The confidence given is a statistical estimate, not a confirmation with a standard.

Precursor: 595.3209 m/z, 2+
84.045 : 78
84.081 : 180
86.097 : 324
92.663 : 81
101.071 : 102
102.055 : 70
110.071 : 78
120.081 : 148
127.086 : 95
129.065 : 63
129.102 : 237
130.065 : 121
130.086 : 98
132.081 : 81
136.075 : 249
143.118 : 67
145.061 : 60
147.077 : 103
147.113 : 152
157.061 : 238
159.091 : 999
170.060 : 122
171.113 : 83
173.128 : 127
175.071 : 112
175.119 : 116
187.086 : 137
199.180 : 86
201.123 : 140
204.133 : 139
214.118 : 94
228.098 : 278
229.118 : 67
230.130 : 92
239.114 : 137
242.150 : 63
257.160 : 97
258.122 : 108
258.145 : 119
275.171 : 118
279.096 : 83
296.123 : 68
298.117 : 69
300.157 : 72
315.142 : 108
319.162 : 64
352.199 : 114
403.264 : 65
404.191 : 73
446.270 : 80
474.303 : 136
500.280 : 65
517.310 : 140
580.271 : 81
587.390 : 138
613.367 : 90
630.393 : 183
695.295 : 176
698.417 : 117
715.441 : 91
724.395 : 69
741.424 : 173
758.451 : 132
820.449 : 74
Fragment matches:
84.045,Q-17 immonium
84.081,K-17 immonium
86.097,L/I immonium
101.071,Q immonium
129.102,y1-18
130.086,y1-17
147.077,a2
147.113,y1
157.061,b2-18
159.091,W immonium
175.071,b2
228.098,b3-18
230.130,internal AW-28
242.150,internal QL
257.160,y2-18
258.122,internal AW
258.145,y2-17
275.171,y2
315.142,internal WQ
446.270,y3
500.280,y4-17
517.310,y4
613.367,y5-17
630.393,y5
741.424,y6-17
758.451,y6
Proposed peptides:
1) SSAWQLAK(carb)QK | 90%
Modified residues: carbamylation on K8 | Precursor mass error: +1.8 ppm | Share of listed intensity explained: 54% | Bonds covered: 7 of 9 | Source protein: BPI fold-containing family A member 2 (BPIFA2, Q96DR5) | Location: 68-77 | Observed mass: 1188.627 Da

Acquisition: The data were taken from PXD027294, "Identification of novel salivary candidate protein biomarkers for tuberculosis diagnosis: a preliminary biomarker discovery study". Source organism: Homo sapiens. Sample details: material: saliva. The protein sample was treated with trypsin for digestion. How were the spectra acquired? On Q Exactive, using HCD.